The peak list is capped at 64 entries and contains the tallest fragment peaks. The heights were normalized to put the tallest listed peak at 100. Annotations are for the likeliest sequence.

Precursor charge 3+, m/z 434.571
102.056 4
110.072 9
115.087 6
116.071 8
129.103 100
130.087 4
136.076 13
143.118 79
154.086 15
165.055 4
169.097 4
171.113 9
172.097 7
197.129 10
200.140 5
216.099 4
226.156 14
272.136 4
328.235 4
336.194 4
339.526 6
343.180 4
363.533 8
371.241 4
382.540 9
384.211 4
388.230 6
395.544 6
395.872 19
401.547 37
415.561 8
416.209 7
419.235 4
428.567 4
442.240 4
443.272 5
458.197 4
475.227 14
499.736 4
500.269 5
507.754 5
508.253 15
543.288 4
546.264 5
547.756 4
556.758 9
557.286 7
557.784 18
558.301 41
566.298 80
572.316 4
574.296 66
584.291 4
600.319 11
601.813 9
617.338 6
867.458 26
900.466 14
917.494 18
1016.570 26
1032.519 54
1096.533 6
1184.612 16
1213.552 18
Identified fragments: 102.056 = Imm-E, 143.118 = a2, 171.113 = b2, 339.526 = y9^3, 343.180 = y6-NH3^2, 384.211 = b8-H2O^2, 388.230 = y3, 415.561 = y11^3, 428.567 = parent-H2O^3, 442.240 = b4, 443.272 = internal RTGK, 500.269 = y9-NH3^2, 543.288 = b5, 557.286 = y10-H2O^2, 557.784 = y10-NH3^2, 566.298 = y10^2, 572.316 = a6, 574.296 = y5, 584.291 = b11-NH3^2, 600.319 = b6, 1016.570 = y9, 1184.612 = b11
Proposed sequence: GLDRTGKGERNV (confident)
Elemental formula: C52H92N20O19; Monoisotopic mass: 1300.6848 Da; Intensity explained: 40%; From protein: Heat shock 70 kDa protein 1A (HSPA1A, P0DMV8); Location: 184-195; Protein's organism: Homo sapiens; Measured neutral mass: 1300.691 Da; Residues whose order the peaks leave open: G8-E9, R10-N11

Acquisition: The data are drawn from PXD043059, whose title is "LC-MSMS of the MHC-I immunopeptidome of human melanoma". The sample material stems from Homo sapiens. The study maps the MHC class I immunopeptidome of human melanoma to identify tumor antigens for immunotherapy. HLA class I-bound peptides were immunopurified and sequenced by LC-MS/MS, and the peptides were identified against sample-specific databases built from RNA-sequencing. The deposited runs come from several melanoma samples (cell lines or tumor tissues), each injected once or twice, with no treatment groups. The peptides were measured without protease digestion. The mass spectrometer was orbitrap.